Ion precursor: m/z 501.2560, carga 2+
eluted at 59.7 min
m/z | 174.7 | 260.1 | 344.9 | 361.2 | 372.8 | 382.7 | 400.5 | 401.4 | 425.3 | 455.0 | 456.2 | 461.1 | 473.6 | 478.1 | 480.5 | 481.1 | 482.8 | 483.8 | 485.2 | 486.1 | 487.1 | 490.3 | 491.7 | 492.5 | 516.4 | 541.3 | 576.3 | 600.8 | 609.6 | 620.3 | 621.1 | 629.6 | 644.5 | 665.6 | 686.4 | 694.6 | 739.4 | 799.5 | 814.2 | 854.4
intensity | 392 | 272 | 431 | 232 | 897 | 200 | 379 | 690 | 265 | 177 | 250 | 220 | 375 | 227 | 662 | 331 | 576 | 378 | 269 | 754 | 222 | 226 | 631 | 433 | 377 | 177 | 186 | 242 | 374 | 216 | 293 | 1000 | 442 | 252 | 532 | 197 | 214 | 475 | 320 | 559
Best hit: AMGLLDEPR, probability 0.99
Share of listed intensity explained: 27% | From protein: [DsrC]-trisulfide reductase DsrK (dsrK, A0ABQ0EAX2) | Residues: 407-415 | Precursor neutral mass: 1000.497 Da | Order not fixed by the main ion series: A1-M2, E7-R9
Peak assignments: 401.4 [y3], 516.4 [y4], 629.6 [y5], 799.5 [y7], 400.5 [y7 2+], 260.1 [b3], 486.1 [b5], 487.1 [b5 isotope]

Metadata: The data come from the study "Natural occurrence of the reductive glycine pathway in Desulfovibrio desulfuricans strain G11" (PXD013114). Species: Desulfovibrio falkowii. Experimental condition: strain: G11 (DSM 7057); material: cells; medium: heterotrophic (acetate/H2/CO2/sulphate); time: late exponential phase. Protein cleavage by trypsin. Acquired on LTQ Orbitrap with CID. Fragments were measured at unit resolution, so match them within 0.5 m/z.